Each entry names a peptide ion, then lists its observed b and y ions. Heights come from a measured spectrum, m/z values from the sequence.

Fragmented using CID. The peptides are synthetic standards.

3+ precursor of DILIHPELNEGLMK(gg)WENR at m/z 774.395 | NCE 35
[229.118, 70] "b2"
[289.162, 210] "y2"
[296.676, 10] "b5++"
[302.646, 10] "y4++"
[342.202, 290] "b3"
[345.203, 10] "b6++"
[418.204, 260] "y3"
[423.714, 200] "y5++"
[455.286, 110] "b4"
[466.266, 20] "b8++"
[489.235, 340] "y6++"
[523.287, 20] "b9++"
[545.777, 100] "y7++"
[574.287, 120] "y8++"
[587.809, 60] "b10++"
[592.345, 340] "b5"
[604.284, 999] "y4"
[616.320, 160] "b11++"
[638.809, 40] "y9++"
[672.862, 150] "b12++"
[689.398, 80] "b6"
[695.830, 50] "y10++"
[738.382, 120] "b13++"
[752.372, 80] "y11++"
[816.894, 60] "y12++"
[818.441, 90] "b7"
[846.422, 589] "y5"
[859.451, 250] "b14++"
[865.420, 440] "y13++"
[931.525, 120] "b8"
[952.490, 80] "b15++"
[977.462, 470] "y6"
[990.491, 320] "y15++"
[1017.012, 220] "b16++"
[1045.568, 170] "b9"
[1047.033, 170] "y16++"
[1074.033, 80] "b17++"
[1090.546, 60] "y7"
[1103.576, 20] "y17++"
[1147.568, 90] "y8"
[1174.610, 140] "b10"
[1231.632, 230] "b11"
[1276.610, 20] "y9"
[1344.716, 240] "b12"
[1390.653, 10] "y10"
[1475.756, 140] "b13"
[1632.780, 20] "y12"
[1729.833, 10] "y13"

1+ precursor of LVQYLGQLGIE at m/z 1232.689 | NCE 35
[559.309, 20] "y5"
[616.330, 40] "y6"
[617.366, 50] "b5"
[674.387, 40] "b6"
[729.414, 40] "y7"
[802.446, 160] "b7"
[892.477, 70] "y8"
[915.530, 599] "b8"
[972.551, 380] "b9"
[1020.536, 90] "y9"
[1085.635, 999] "b10"

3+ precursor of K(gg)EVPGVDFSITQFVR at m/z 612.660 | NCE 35
[175.119, 50] "y1"
[274.187, 190] "y2"
[275.161, 40] "y4++"
[325.685, 80] "y5++"
[362.703, 10] "b6++"
[372.188, 40] "b2"
[382.227, 50] "y6++"
[420.217, 50] "b7++"
[421.256, 370] "y3"
[425.743, 60] "y7++"
[471.256, 260] "b3"
[493.751, 270] "b8++"
[499.277, 110] "y8++"
[537.267, 460] "b9++"
[549.314, 350] "y4"
[556.790, 70] "y9++"
[568.309, 30] "b4"
[593.809, 500] "b10++"
[606.325, 40] "y10++"
[625.330, 30] "b5"
[634.835, 20] "y11++"
[644.333, 300] "b11++"
[650.362, 999] "y5"
[683.362, 80] "y12++"
[708.362, 410] "b12++"
[724.399, 150] "b6"
[732.896, 20] "y13++"
[763.446, 220] "y6"
[781.896, 330] "b13++"
[797.417, 30] "y14++"
[831.430, 420] "b14++"
[839.426, 160] "b7"
[850.478, 160] "y7"
[986.494, 30] "b8"
[997.547, 20] "y8"
[1073.526, 50] "b9"
[1186.610, 20] "b10"

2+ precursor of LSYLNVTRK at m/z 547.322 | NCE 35
[201.123, 50] "b2"
[303.214, 60] "y2"
[309.190, 40] "y5++"
[364.187, 170] "b3"
[365.732, 90] "y6++"
[404.262, 320] "y3"
[447.264, 989] "y7++"
[474.269, 20] "b8++"
[477.271, 50] "b4"
[490.780, 739] "y8++"
[503.330, 300] "y4"
[591.314, 30] "b5"
[617.373, 999] "y5"
[690.382, 30] "b6"
[730.457, 500] "y6"
[893.520, 240] "y7"
[947.531, 110] "b8"
[980.552, 70] "y8"

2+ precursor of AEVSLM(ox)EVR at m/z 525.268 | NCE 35
[175.119, 96] "y1"
[201.087, 479] "b2"
[274.187, 96] "y2"
[300.155, 246] "b3"
[332.178, 41] "y5++"
[375.694, 27] "y6++"
[387.187, 96] "b4"
[403.230, 137] "y3"
[425.229, 917] "y7++"
[489.750, 68] "y8++"
[500.271, 123] "b5"
[550.265, 438] "y4"
[647.307, 68] "b6"
[663.349, 205] "y5"
[750.381, 999] "y6"
[776.349, 68] "b7"
[849.450, 684] "y7"
[875.418, 123] "b8"

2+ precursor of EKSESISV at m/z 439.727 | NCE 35
[205.118, 999] "y2"
[318.202, 71] "y3"
[381.187, 166] "b7++"
[405.234, 166] "y4"
[474.219, 48] "b4"
[621.309, 95] "y6"
[674.336, 166] "b6"
[761.368, 119] "b7"

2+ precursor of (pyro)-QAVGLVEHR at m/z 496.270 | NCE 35
[175.119, 110] "y1"
[270.648, 50] "y4++"
[282.145, 150] "b3"
[312.178, 430] "y2"
[327.190, 90] "y5++"
[339.166, 609] "b4"
[355.701, 430] "y6++"
[405.235, 430] "y7++"
[409.214, 10] "b8++"
[440.754, 40] "y8++"
[441.220, 749] "y3"
[452.250, 589] "b5"
[540.289, 999] "y4"
[551.319, 170] "b6"
[653.373, 120] "y5"
[680.361, 40] "b7"
[710.394, 190] "y6"
[817.420, 100] "b8"

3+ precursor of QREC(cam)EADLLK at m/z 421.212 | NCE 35
[130.602, 67] "y2++"
[147.113, 133] "y1"
[260.197, 133] "y2"
[280.176, 133] "y5++"
[285.167, 67] "b2"
[287.624, 133] "b4++"
[344.697, 200] "y6++"
[352.145, 333] "b5++"
[373.281, 466] "y3"
[387.664, 200] "b6++"
[414.210, 200] "b3"
[445.177, 133] "b7++"
[488.308, 999] "y4"
[489.234, 400] "y8++"
[501.719, 133] "b8++"
[558.261, 200] "b9++"
[559.345, 999] "y5"
[567.285, 200] "y9++"
[688.388, 200] "y6"

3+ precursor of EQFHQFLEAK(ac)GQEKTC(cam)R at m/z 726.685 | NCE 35
[258.108, 50] "b2"
[282.650, 50] "y4++"
[335.150, 40] "y2"
[347.171, 10] "y5++"
[405.177, 30] "b3"
[409.185, 20] "b6++"
[411.200, 20] "y6++"
[436.197, 200] "y3"
[439.711, 170] "y7++"
[465.727, 10] "b7++"
[524.764, 230] "y8++"
[530.248, 40] "b8++"
[542.236, 80] "b4"
[560.282, 569] "y9++"
[564.292, 290] "y4"
[565.767, 20] "b9++"
[624.804, 260] "y10++"
[650.820, 70] "b10++"
[670.294, 100] "b5"
[679.330, 40] "b11++"
[681.346, 350] "y11++"
[693.335, 200] "y5"
[743.360, 30] "b12++"
[754.880, 549] "y12++"
[807.881, 50] "b13++"
[817.363, 40] "b6"
[818.909, 999] "y13++"
[821.393, 120] "y6"
[871.928, 80] "b14++"
[878.415, 470] "y7"
[887.439, 599] "y14++"
[922.452, 30] "b15++"
[930.447, 40] "b7"
[960.973, 609] "y15++"
[1002.468, 50] "b16++"
[1025.002, 20] "y16++"
[1048.520, 80] "y8"
[1059.489, 70] "b8"
[1119.557, 80] "y9"
[1130.526, 110] "b9"
[1248.600, 30] "y10"
[1300.632, 20] "b10"
[1361.684, 10] "y11"

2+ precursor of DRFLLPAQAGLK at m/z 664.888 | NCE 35
[260.197, 20] "y2"
[272.135, 30] "b2"
[317.218, 50] "y3"
[388.255, 70] "y4"
[471.264, 30] "b8++"
[506.782, 40] "b9++"
[516.314, 20] "y5"
[532.288, 50] "b4"
[535.293, 50] "b10++"
[587.351, 20] "y6"
[607.374, 999] "y11++"
[645.372, 390] "b5"
[684.404, 340] "y7"
[797.488, 70] "y8"
[813.462, 60] "b7"
[910.572, 30] "y9"
[941.520, 100] "b8"
[1012.557, 70] "b9"
[1057.641, 70] "y10"
[1069.579, 140] "b10"
[1182.663, 150] "b11"